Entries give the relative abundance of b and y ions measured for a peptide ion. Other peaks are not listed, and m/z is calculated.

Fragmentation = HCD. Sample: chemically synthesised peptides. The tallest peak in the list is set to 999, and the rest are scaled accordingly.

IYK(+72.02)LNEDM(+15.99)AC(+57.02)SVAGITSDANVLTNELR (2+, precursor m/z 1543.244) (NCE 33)
175.119  567 y(1)
477.271  999 b(3)
531.289  467 y(4)
632.336  482 y(5)
745.420  870 y(6)
1029.569  901 y(9)
1231.628  432 y(11)
1332.675  802 y(12)
1445.759  344 y(13)
1502.781  746 y(14)
1573.818  804 y(15)

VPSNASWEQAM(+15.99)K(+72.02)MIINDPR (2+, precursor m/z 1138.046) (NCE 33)
175.119  132 y(1)
197.128  32 b(2)
272.172  999 y(2)
284.160  14 b(3)
398.203  29 b(4)
469.241  38 b(5)
501.242  36 y(4)
556.273  20 b(6)
614.326  73 y(5)
727.410  48 y(6)
742.352  17 b(7)
858.450  39 y(7)
1058.566  46 y(8)
1070.490  22 b(10)
1205.602  23 y(9)
1404.697  32 y(11)

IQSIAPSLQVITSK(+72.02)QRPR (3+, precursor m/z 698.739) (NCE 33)
175.119  20 y(1)
242.150  161 b(2)
272.172  20 y(2)
329.182  69 b(3)
422.243  3 y(6)++
442.266  10 b(4)
513.303  3 b(5)
529.309  6 y(8)++
578.844  7 y(9)++
642.873  20 y(10)++
699.415  24 y(11)++
742.931  23 y(12)++
769.943  4 b(14)++
791.457  500 y(13)++
826.976  360 y(14)++
843.480  10 y(6)
883.518  168 y(15)++
912.023  5 b(16)++
927.034  999 y(16)++
944.527  18 y(7)
991.063  56 y(17)++
1057.611  13 y(8)
1156.680  8 y(9)
1284.738  9 y(10)
1581.907  13 y(13)

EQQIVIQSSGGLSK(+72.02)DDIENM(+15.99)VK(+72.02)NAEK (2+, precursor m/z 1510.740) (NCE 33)
147.113  224 y(1)
258.108  475 b(2)
347.193  198 y(3)
386.167  999 b(3)
461.235  393 y(4)
499.251  573 b(4)
598.320  612 b(5)
661.352  448 y(5)
711.404  242 b(6)
1021.498  292 y(8)
1150.541  203 y(9)

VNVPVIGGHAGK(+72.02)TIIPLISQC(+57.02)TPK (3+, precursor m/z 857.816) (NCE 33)
147.113  16 y(1)
214.119  999 b(2)
244.166  101 y(2)
313.187  178 b(3)
345.213  32 y(3)
410.240  24 b(4)
473.755  29 y(8)++
505.244  7 y(4)
509.308  8 b(5)
601.338  10 b(12)++
622.392  14 b(6)
651.862  29 b(13)++
685.889  8 y(12)++
720.334  21 y(6)
833.419  49 y(7)
873.494  12 b(9)
944.531  14 b(10)
946.503  84 y(8)
947.017  18 y(17)++
975.527  8 y(18)++
1001.553  9 b(11)
1114.117  76 b(21)++
1201.669  21 b(12)
1213.167  11 b(23)++
1302.716  23 b(13)
1415.801  43 b(14)
1528.885  44 b(15)
1627.909  14 y(14)

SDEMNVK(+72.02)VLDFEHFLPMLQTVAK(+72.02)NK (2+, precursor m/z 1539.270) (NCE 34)
203.066  204 b(2)
261.156  436 y(2)
332.109  604 b(3)
461.272  898 y(3)
463.149  171 b(4)
532.309  828 y(4)
577.192  428 b(5)
631.377  333 y(5)
676.261  809 b(6)
732.425  364 y(6)
876.377  336 b(7)
973.568  212 y(8)
1088.529  167 b(9)
1201.643  999 y(19)++
1201.661  999 y(10)
1314.745  363 y(11)
1461.813  131 y(12)
1616.726  162 b(13)
1763.795  158 b(14)
1876.879  301 b(15)

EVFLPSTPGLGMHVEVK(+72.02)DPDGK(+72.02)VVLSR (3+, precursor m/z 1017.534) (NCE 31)
175.119  506 y(1)
229.118  932 b(2)
375.235  362 y(3)
376.187  999 b(3)
474.303  101 y(4)
489.271  237 b(4)
573.372  110 y(5)
579.312  40 y(10)++
586.324  14 b(5)
673.356  19 b(6)
830.509  123 y(7)
911.489  155 y(15)++
947.493  69 b(17)++
1005.006  59 b(18)++
1042.589  306 y(9)
1090.573  203 y(19)++
1098.583  79 b(11)
1139.099  401 y(20)++
1157.616  130 y(10)
1189.623  91 y(21)++
1233.139  339 y(22)++
1281.665  833 y(23)++
1338.207  92 y(24)++
1338.683  238 b(24)++
1357.732  94 y(11)
1411.741  64 y(25)++
1438.741  18 b(26)++
1456.801  39 y(12)
1585.843  22 y(13)

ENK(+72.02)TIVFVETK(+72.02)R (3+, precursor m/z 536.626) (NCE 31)
175.119  186 y(1)
238.645  29 y(3)++
244.093  49 b(2)
273.132  11 b(4)++
303.166  44 y(4)++
329.674  7 b(5)++
352.701  30 y(5)++
375.235  93 y(2)
379.208  65 b(6)++
444.209  141 b(3)
452.742  11 b(7)++
476.283  385 y(3)
545.257  107 b(4)
605.325  999 y(4)
617.322  7 b(10)++
658.341  133 b(5)
704.394  554 y(5)
757.409  160 b(6)
851.462  402 y(6)
904.477  59 b(7)
950.531  22 y(7)

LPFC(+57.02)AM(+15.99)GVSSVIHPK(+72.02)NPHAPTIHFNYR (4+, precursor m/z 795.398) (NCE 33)
175.119  247 y(1)
211.144  117 b(2)
338.182  31 y(2)
358.213  64 b(3)
368.680  105 y(5)++
425.222  55 y(6)++
452.225  49 y(3)
524.272  379 y(8)++
559.791  117 y(9)++
588.637  49 y(14)+++
599.294  156 y(4)
628.320  43 y(10)++
634.324  24 y(15)+++
676.847  101 y(11)++
733.868  51 y(12)++
736.353  242 y(5)
763.063  31 y(19)+++
777.385  24 b(21)+++
815.092  60 y(21)+++
833.926  63 y(13)++
849.437  77 y(6)
856.929  45 b(15)++
864.104  55 y(22)+++
882.452  556 y(14)++
887.783  29 y(23)+++
950.484  94 y(7)
950.982  174 y(15)++
1007.524  61 y(16)++
1047.537  999 y(8)
1057.058  29 y(17)++
1100.574  63 y(18)++
1118.574  216 y(9)
1144.090  183 y(19)++
1222.135  49 y(21)++
1255.633  43 y(10)
1278.622  29 b(12)
1352.686  96 y(11)
1763.898  29 y(14)

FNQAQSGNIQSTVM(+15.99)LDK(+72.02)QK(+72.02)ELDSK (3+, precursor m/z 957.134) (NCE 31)
147.113  306 y(1)
234.145  999 y(2)
349.172  565 y(3)
390.177  427 b(3)
460.240  30 y(7)++
461.214  292 b(4)
462.256  20 y(4)
589.273  229 b(5)
591.298  393 y(5)
676.305  110 b(6)
733.326  34 b(7)
747.871  55 y(11)++
791.415  269 y(6)
891.445  31 y(14)++
919.473  173 y(7)
960.453  341 b(9)
1088.512  98 b(10)
1119.589  59 y(8)
1175.544  48 b(11)
1204.574  33 b(20)++
1234.616  140 y(9)
1347.700  365 y(10)
1494.736  166 y(11)

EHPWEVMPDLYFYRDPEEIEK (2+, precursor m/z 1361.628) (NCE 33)
147.113  64 y(1)
267.109  999 b(2)
276.155  70 y(2)
364.162  205 b(3)
389.239  84 y(3)
518.282  99 y(4)
550.241  132 b(4)
679.283  391 b(5)
744.377  618 y(6)
778.352  401 b(6)
859.404  68 y(7)
907.436  84 y(14)++
909.392  177 b(7)
972.956  39 y(15)++
1015.505  73 y(8)
1022.490  39 y(16)++
1087.012  24 y(17)++
1121.472  22 b(9)
1178.569  88 y(9)
1224.054  28 b(19)++
1228.578  439 y(19)++
1288.576  143 b(20)++
1297.107  28 y(20)++
1325.637  171 y(10)
1397.620  35 b(11)
1488.701  159 y(11)
1601.785  445 y(12)
1716.812  74 y(13)
1813.864  978 y(14)
1944.905  306 y(15)
1978.879  69 b(15)